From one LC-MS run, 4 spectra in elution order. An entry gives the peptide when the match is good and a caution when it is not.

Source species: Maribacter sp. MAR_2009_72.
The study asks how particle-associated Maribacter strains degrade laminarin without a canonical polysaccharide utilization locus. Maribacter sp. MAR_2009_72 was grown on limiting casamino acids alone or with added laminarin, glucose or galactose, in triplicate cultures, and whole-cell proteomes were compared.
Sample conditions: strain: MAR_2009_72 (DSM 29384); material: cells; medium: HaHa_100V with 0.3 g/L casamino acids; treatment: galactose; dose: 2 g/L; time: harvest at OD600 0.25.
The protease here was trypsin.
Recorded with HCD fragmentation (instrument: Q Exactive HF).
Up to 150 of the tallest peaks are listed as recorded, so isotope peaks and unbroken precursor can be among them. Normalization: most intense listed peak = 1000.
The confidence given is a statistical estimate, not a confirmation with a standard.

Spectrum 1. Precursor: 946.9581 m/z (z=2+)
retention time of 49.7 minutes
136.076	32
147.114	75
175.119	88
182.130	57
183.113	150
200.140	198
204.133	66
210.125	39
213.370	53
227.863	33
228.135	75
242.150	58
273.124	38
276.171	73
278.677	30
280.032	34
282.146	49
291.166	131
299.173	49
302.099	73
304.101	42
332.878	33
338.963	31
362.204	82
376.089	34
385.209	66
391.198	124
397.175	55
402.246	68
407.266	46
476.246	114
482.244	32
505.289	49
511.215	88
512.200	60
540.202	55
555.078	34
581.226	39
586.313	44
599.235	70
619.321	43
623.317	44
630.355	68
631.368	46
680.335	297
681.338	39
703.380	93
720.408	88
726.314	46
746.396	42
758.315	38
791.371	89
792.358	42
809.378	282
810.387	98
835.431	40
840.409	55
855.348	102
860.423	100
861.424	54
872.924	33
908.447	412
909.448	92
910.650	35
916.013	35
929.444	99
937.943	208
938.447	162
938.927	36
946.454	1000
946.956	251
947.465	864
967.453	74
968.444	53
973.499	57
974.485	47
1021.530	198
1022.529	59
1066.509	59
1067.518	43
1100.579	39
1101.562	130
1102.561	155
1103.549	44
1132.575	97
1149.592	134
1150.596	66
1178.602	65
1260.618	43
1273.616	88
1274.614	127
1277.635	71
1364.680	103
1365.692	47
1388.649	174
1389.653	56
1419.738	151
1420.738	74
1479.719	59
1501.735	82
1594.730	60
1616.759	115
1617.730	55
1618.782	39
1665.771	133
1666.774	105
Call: unidentified

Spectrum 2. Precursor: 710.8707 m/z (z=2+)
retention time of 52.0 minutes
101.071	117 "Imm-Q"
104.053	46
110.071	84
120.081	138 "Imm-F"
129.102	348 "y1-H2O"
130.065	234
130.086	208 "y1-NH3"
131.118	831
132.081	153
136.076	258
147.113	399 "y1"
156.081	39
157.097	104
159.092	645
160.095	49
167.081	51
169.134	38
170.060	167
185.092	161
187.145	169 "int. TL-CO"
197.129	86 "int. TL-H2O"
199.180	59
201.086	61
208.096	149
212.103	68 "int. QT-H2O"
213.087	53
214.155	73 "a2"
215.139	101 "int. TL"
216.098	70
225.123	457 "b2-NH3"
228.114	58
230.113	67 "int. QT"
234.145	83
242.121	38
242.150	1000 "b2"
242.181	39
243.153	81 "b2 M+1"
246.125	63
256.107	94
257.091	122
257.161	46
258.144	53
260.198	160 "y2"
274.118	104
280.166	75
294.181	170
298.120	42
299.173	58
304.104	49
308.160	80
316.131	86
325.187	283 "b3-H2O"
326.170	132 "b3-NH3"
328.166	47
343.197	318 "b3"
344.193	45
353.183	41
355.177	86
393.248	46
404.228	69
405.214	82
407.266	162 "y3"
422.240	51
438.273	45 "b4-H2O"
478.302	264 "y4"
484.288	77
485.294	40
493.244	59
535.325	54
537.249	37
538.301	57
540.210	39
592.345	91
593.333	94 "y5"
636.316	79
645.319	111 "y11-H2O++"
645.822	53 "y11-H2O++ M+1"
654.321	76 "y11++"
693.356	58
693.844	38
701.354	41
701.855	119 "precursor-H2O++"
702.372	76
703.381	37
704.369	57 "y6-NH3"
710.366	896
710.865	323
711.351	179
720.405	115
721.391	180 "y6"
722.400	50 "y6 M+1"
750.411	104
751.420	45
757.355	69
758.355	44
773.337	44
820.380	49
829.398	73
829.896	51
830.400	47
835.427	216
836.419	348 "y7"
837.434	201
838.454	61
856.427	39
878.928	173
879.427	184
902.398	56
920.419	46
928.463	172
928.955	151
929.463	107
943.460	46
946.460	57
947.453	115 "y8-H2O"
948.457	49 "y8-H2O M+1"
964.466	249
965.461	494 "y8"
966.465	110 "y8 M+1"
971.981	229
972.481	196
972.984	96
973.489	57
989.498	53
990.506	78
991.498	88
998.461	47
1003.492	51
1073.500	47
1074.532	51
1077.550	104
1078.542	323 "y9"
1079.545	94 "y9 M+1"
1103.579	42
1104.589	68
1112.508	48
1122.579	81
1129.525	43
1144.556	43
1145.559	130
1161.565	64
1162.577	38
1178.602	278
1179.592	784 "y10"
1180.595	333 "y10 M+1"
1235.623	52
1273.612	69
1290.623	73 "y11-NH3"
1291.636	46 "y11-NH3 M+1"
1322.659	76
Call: LQTLEDQN[Deamidated]AFLK - 65%; or LQTLEDQ[Deamidated]NAFLK - 30%

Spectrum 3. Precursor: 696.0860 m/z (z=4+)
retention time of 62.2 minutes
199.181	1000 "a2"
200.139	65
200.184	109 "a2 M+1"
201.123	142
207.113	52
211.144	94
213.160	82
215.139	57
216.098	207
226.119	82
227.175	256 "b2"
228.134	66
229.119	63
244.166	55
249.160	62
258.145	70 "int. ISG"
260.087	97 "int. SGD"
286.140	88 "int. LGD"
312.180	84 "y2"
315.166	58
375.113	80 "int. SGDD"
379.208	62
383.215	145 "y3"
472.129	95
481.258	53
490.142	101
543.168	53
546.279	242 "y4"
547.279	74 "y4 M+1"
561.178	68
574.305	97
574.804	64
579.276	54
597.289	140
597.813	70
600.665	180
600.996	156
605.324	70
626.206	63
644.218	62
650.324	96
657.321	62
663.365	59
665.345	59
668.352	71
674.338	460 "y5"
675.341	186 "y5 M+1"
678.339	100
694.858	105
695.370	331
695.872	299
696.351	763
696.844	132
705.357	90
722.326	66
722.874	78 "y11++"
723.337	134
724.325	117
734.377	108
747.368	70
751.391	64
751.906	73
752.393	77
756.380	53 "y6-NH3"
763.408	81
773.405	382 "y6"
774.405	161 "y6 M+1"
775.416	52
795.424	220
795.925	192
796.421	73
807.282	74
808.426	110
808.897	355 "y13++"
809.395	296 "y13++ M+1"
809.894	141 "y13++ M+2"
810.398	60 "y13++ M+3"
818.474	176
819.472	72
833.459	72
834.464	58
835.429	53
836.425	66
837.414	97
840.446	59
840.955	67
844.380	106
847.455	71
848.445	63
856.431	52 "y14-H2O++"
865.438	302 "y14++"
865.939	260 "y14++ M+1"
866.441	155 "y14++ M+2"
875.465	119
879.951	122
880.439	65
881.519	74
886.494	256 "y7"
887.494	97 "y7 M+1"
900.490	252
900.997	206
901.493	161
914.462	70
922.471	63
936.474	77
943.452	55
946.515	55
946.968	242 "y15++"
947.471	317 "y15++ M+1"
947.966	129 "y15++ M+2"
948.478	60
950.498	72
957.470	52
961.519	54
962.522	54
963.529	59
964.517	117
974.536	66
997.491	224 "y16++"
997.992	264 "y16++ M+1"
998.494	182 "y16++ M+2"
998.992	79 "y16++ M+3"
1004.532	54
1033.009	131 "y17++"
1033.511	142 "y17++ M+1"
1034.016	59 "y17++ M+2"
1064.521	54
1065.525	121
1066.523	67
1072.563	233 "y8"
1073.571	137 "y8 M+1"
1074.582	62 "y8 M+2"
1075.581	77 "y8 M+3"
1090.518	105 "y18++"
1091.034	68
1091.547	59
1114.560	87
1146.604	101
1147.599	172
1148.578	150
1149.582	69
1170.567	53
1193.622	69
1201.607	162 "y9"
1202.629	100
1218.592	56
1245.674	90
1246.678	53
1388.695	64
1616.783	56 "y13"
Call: LISGDDDATYLGDDKEWLVQYAHR via the M+1 peak - 99%
Bond coverage: 16 of 23

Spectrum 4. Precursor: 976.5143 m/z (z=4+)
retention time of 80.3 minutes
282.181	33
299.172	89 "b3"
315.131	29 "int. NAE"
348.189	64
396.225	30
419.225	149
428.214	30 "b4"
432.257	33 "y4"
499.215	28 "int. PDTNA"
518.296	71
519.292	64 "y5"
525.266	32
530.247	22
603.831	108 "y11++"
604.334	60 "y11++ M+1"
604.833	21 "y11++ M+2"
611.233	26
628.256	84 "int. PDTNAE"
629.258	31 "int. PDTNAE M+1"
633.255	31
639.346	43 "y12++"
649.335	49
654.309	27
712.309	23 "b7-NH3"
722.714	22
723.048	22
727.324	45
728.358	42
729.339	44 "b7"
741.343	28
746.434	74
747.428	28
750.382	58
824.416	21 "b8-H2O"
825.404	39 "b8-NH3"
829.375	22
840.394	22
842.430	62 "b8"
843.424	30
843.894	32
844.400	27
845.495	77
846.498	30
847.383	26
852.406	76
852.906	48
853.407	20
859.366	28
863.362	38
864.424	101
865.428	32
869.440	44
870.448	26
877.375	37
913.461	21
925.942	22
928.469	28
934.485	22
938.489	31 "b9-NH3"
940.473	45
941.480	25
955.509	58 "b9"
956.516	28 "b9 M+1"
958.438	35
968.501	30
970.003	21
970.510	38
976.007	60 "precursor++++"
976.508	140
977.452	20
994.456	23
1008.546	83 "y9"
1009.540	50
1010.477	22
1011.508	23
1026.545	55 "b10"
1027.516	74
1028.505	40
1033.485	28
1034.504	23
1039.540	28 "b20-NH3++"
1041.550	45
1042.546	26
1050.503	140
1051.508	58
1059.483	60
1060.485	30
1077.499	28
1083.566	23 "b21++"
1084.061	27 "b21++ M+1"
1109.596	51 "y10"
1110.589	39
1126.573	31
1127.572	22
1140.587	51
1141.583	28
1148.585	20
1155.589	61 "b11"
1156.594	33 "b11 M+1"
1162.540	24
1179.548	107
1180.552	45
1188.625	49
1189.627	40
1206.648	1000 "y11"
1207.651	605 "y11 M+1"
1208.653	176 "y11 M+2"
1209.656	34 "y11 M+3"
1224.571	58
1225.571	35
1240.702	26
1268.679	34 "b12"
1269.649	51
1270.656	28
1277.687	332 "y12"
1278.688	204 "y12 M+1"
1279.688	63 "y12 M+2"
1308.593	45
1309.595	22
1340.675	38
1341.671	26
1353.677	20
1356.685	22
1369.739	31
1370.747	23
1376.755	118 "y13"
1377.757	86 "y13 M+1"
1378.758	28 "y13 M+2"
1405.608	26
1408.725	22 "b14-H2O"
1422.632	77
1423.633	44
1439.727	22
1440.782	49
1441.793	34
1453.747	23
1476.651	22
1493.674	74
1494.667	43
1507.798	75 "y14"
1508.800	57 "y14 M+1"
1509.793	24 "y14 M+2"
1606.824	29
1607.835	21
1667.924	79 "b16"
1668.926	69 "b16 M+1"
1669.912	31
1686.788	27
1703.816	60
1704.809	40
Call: NLAETEALLAELSAKLPDTNAEVMVAPTYVNLSSAVR via the M+2 peak - 98%
Bond coverage: 18 of 36